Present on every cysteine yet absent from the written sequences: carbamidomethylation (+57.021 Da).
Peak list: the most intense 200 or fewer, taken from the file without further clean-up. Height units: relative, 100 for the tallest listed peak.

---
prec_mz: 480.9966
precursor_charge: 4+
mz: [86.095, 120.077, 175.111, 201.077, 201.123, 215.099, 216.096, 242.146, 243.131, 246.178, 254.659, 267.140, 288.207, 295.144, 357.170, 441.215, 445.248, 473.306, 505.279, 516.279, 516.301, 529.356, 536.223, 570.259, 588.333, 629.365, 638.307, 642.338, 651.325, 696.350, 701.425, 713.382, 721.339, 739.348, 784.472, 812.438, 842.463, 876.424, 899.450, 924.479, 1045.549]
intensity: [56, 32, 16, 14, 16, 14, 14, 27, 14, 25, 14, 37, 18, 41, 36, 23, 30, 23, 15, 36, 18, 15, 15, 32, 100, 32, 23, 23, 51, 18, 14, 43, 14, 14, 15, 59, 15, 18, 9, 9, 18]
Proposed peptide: FFLQDPQSQELDVQVK
Certainty: 90%
Could also be: none in contention
Elemental formula: C87H133N21O28
Precursor mass error: -2.9 ppm
Intensity explained: 38%
Source protein: Extended synaptotagmin-1 (ESYT1, Q9BSJ8)
Protein positions: 531-546
Observed mass: 1919.957 Da
Stretches of unproven order: L3-D5, P6-Q7, S8-E10, V13-Q14, V15-K16
Identified fragments:
* 86.095 = immonium L/I
* 246.178 = y2
* 295.144 = b2
* 473.306 = y4
* 588.333 = y5
* 651.325 = b5
* 701.425 = y6
* 812.438 = y7-H2O
* 876.424 = b7
* 1045.549 = y9

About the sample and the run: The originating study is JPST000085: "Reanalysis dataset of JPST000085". Sample from Homo sapiens. Recorded for this sample: strain: 585A1 induced pluripotent stem cell line; material: cells. Protein digestion was performed with trypsin. Instrument: TripleTOF 5600.